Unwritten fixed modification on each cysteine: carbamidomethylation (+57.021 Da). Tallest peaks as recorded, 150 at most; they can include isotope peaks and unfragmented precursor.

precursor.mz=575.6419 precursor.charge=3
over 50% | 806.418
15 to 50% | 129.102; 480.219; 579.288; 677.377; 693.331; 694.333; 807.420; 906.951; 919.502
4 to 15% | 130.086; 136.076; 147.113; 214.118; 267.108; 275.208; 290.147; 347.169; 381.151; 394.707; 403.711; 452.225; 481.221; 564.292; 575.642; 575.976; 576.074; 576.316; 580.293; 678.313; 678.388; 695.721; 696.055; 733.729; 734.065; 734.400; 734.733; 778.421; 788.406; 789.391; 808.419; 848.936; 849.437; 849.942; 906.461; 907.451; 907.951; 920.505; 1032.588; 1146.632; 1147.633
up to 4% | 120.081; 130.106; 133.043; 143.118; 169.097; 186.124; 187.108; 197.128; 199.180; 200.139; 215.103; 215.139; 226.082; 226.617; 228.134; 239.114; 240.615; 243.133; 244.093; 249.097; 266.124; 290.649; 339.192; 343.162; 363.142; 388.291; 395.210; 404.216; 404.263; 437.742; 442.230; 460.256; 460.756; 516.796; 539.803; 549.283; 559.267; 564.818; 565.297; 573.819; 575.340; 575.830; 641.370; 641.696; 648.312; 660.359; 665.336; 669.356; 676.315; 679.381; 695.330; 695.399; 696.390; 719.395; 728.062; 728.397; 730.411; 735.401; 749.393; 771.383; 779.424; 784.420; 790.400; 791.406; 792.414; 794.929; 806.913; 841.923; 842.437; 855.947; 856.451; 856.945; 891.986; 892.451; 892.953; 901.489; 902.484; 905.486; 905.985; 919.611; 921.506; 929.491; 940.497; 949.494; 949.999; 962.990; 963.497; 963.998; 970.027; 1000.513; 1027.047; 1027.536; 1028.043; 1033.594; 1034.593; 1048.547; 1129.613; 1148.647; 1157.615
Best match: HENVVNLIEICRTK
Chance of being right: 99%
Calculated monoisotopic mass: 1723.9039 Da
Mass error: -0.0 ppm
Backbone bonds with an ion: 11 of 13
Organism: Trichoplusia ni
Precursor neutral mass: 1723.904 Da
Residues the ladder does not order: H1-E2, R12-T13
Matched peaks: 129.102 (y1-H2O) | 130.086 (y1-NH3) | 130.106 (y1-H2O isotope) | 133.043 (Imm-C(cam)) | 147.113 (y1) | 186.124 (int NV-CO) | 200.139 (int NL-CO) | 214.118 (int NV) | 215.139 (int IE-CO) | 226.082 (int EN-H2O) | 228.134 (int NL) | 239.114 (a2) | 240.615 (b4^2) | 243.133 (int IE) | 244.093 (int EN) | 249.097 (b2-H2O) | 267.108 (b2) | 290.147 (b5^2) | 290.649 (b5^2 isotope) | 339.192 (y5^2) | 343.162 (int ENV) | 347.169 (b6^2) | 363.142 (b3-H2O) | 381.151 (b3) | 394.707 (b7-H2O^2) | 395.210 (b7-H2O^2 isotope) | 403.711 (b7^2) | 404.216 (b7^2 isotope) | 404.263 (y3) | 442.230 (int ENVV) | 452.225 (a4) | 460.256 (b8^2) | 460.756 (b8^2 isotope) | 480.219 (b4) | 481.221 (b4 isotope) | 516.796 (y8^2) | 559.267 (int EICR) | 564.292 (y4) | 564.818 (y9-H2O^2) | 565.297 (y4 isotope) | 573.819 (y9^2) | 575.642 (prec^3) | 575.976 (prec^3 isotope) | 579.288 (b5) | 580.293 (b5 isotope) | 665.336 (a6) | 677.377 (y5) | 693.331 (b6) | 694.333 (b6 isotope) | 695.330 (b6 2nd isotope) | 778.421 (a7) | 779.424 (a7 isotope) | 788.406 (b7-H2O) | 789.391 (b7-NH3) | 790.400 (b7-NH3 isotope) | 791.406 (b7-NH3 2nd isotope) | 792.414 (b7-NH3 3rd isotope) | 806.418 (b7) | 807.420 (b7 isotope) | 808.419 (b7 2nd isotope) | 901.489 (b8-H2O) | 919.502 (b8) | 920.505 (b8 isotope) | 921.506 (b8 2nd isotope) | 1032.588 (y8) | 1033.594 (y8 isotope) | 1034.593 (y8 2nd isotope) | 1048.547 (b9) | 1129.613 (y9-NH3) | 1146.632 (y9) | 1147.633 (y9 isotope) | 1148.647 (y9 2nd isotope)

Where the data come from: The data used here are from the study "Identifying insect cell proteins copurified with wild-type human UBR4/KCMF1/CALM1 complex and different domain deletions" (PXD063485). Organism of origin: Trichoplusia ni. Protein cleavage by trypsin. Note that the data were acquired on Orbitrap Exploris 480 with HCD fragmentation.